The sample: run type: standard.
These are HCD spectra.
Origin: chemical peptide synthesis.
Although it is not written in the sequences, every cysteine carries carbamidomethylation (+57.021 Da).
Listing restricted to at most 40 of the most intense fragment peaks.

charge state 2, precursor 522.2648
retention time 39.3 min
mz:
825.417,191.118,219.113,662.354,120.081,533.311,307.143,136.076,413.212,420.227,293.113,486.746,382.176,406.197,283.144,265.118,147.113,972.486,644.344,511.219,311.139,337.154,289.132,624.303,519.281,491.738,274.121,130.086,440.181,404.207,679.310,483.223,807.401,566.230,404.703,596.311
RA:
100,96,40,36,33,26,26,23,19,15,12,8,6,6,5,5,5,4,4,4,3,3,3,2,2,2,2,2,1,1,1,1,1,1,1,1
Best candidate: AFYELICK
Confidence in the match: secure, 99%
Chemical formula: C49H74N10O13S
Matched intensity: 99%
Cleavages seen: 7 of 7
Order taken from the database: none
Interpreted peaks: 120.081 imm(F), 130.086 y1-NH3, 136.076 imm(Y), 147.113 y1, 191.118 a2, 219.113 b2, 265.118 int. YE-CO, 274.121 int. IC, 283.144 int. FY-CO, 289.132 y2-H2O, 293.113 int. YE, 307.143 y2, 311.139 int. FY, 382.176 b3, 404.207 y6-H2O^2, 404.703 y6-NH3^2, 406.197 int. YEL, 413.212 y6^2, 420.227 y3, 440.181 int. FYE, 483.223 a4, 486.746 y7^2, 511.219 b4, 519.281 int. YELI, 533.311 y4, 596.311 a5, 624.303 b5, 644.344 y5-H2O, 662.354 y5, 807.401 y6-H2O, 825.417 y6, 972.486 y7